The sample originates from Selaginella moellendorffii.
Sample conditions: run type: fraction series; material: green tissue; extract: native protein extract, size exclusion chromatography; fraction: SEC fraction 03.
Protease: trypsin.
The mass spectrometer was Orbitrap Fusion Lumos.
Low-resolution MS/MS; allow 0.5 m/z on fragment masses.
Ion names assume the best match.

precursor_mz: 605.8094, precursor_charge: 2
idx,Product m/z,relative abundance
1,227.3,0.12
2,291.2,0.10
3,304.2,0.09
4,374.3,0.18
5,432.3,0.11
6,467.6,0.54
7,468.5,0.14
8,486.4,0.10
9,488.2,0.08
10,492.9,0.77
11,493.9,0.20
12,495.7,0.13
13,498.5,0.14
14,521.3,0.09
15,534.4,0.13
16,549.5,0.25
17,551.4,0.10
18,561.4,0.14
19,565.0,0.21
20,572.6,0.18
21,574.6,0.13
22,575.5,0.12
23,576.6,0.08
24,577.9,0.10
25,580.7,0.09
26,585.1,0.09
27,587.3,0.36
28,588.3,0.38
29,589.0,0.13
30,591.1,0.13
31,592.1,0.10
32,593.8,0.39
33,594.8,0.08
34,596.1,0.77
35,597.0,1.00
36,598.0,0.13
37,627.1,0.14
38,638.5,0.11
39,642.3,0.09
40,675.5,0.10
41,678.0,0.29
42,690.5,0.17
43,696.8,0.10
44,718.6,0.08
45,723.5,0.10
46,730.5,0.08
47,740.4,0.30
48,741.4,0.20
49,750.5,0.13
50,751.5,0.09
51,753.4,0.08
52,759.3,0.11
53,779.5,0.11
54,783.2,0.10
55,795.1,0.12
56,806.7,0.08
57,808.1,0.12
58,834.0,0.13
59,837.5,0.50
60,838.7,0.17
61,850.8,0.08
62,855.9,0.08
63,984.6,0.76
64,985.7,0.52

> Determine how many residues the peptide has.
Peptide length = 9 residues.

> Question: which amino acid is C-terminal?
Arginine, symbol R.

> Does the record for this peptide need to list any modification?
No reportable modification.

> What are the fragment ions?
227.3	b_2
304.2	y_2
374.3	b_3
432.3	y_3
492.9	y_7(2+)
549.5	y_8(2+)
561.4	y_4
597.0	parent-H2O(2+)
690.5	y_5
779.5	b_6
837.5	y_6
838.7	y_6 isotope
984.6	y_7
985.7	y_7 isotope

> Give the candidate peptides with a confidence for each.
LLFFEEQER, 0.99

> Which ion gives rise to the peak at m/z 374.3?
Assignment for m/z 374.3: b_3, i.e. the first 3 residues (LLF), charge 1+.